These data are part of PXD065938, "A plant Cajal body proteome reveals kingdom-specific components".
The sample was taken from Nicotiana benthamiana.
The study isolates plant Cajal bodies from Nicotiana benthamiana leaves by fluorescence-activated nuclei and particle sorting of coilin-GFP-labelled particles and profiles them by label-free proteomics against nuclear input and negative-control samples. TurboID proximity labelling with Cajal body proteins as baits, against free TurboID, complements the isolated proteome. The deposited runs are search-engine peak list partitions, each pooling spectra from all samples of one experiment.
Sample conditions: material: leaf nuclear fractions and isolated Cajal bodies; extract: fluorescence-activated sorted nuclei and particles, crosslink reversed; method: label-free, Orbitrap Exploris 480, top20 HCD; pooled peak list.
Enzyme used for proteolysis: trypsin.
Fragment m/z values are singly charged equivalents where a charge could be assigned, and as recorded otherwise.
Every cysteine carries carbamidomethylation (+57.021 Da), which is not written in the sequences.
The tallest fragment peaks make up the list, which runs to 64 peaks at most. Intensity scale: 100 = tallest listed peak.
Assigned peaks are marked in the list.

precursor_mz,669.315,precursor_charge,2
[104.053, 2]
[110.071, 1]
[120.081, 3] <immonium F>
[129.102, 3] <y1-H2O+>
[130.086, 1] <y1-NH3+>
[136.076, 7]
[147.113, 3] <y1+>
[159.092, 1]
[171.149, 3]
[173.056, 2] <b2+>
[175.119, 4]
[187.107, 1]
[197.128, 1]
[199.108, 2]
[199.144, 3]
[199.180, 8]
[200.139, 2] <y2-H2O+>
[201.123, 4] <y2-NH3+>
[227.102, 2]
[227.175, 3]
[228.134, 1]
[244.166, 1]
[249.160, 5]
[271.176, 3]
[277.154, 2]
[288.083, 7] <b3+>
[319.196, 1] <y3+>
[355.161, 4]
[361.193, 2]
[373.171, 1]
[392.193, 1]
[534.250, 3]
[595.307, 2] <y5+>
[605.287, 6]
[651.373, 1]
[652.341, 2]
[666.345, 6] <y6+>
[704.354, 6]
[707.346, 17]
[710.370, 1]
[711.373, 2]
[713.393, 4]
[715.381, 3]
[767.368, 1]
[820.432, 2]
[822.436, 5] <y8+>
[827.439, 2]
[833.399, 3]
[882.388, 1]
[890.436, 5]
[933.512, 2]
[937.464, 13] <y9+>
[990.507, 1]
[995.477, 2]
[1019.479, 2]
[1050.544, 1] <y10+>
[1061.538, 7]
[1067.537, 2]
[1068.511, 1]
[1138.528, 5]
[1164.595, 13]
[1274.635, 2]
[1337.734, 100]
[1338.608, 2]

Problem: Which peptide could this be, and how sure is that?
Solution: GDDIDGVAFETAK
Estimated confidence: firm

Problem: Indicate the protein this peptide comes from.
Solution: Uncharacterized protein LOC104210615 (LOC104210615, A0A1U7UUI3, Nicotiana sylvestris), residues 147 to 159; the same sequence is also encoded elsewhere (other genes: 3).

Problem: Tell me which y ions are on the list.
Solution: y1, y3, y5, y6, y8, y9 and y10.

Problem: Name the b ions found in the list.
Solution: b2 and b3.

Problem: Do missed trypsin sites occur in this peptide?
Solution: No, none.